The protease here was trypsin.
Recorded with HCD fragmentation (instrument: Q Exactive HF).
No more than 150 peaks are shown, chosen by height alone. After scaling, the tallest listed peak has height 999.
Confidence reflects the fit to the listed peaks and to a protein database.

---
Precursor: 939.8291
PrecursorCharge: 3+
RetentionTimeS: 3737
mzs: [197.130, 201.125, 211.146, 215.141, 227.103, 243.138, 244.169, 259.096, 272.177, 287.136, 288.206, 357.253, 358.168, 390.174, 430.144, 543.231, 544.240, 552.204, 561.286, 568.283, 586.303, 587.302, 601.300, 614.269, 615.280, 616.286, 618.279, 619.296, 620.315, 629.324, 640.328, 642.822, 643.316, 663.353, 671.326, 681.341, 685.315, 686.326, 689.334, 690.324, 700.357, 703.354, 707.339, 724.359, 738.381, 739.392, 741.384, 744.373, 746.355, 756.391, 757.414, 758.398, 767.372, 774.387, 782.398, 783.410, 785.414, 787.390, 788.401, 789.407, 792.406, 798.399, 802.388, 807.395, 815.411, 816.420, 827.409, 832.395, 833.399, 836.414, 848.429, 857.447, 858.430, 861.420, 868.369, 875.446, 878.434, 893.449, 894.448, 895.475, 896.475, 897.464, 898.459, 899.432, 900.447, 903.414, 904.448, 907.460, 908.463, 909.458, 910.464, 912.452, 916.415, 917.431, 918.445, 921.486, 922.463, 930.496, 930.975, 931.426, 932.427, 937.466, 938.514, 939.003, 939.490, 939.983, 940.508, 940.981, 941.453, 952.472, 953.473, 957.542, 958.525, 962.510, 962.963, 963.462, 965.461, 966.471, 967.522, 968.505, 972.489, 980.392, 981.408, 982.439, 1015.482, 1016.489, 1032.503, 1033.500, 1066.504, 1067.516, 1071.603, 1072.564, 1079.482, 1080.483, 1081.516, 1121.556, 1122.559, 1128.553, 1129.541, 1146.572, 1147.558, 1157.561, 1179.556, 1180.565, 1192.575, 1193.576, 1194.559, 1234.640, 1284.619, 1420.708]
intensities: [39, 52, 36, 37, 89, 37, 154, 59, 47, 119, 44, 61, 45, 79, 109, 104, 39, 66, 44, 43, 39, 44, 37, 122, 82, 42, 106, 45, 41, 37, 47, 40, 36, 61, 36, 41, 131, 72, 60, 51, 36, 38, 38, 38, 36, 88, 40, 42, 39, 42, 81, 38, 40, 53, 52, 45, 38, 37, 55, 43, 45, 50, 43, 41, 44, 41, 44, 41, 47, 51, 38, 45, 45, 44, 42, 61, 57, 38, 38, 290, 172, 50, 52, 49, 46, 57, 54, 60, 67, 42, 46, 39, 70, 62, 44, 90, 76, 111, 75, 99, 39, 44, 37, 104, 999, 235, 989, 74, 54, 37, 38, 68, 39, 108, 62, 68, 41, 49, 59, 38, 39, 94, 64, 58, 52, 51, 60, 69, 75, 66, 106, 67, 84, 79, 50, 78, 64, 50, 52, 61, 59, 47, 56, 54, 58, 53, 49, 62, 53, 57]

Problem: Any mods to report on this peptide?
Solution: Yes. Present: formylation on K7.

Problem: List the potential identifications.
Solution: IQFHNVK(fo)PEYLDAYNSLTEAVLPK
Conf.: fairly high

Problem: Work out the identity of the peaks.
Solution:
ion	m/z
y2	244.169
y3	357.253
b9^2	561.286
b5	640.328
b10^2	642.822
b6	739.392
y14-H2O^2	758.398
b13^2	792.406
b7-NH3	878.434
b7	895.475
b7 M+1	896.475
y16-H2O^2	904.448
y17-NH3^2	953.473
y9	957.542
b16-H2O^2	965.461
y10	1071.603
b18^2	1081.516
b9	1121.556
b9 M+1	1122.559
y20^2	1146.572
y11	1234.640
b10	1284.619
y13	1420.708

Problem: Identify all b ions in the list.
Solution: b5, b6, b7, b9, b10, b13 and b18.

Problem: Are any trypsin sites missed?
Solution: Zero missed sites.

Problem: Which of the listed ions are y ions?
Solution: y2, y3, y9, y10, y11, y13 and y20.